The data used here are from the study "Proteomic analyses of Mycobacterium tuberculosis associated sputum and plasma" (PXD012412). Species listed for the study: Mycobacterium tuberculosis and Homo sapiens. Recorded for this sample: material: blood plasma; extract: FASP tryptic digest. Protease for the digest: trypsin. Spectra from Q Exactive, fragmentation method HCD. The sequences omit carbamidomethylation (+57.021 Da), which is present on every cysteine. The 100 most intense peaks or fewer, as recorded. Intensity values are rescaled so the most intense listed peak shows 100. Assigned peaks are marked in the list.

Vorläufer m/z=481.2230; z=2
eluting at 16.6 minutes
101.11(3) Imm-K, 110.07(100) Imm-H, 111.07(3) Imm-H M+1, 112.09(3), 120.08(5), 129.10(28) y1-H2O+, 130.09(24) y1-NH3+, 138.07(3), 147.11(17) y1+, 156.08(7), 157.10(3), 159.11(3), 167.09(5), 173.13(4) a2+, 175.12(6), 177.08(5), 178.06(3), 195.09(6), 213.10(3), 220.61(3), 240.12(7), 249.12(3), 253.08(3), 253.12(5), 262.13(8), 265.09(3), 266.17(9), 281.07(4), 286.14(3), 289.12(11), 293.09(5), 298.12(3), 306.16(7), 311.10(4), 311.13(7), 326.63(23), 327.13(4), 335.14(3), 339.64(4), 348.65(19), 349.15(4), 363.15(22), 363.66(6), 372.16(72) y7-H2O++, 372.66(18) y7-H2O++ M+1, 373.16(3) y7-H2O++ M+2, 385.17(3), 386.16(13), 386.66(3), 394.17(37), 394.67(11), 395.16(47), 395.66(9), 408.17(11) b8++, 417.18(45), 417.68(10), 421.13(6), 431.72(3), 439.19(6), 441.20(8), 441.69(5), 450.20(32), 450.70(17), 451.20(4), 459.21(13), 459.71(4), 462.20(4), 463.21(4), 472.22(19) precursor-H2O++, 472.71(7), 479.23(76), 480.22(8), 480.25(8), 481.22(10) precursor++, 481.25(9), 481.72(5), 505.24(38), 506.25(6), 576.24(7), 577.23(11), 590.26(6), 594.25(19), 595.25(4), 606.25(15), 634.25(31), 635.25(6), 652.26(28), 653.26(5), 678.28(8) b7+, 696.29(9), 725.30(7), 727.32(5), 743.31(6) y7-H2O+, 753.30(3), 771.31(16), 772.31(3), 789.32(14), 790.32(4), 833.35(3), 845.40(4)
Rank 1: TVIGPDGHK with a calcium ion in place of two protons (+37.947 Da); the site is not settled (85%)
Precursor neutral mass: 960.431 Da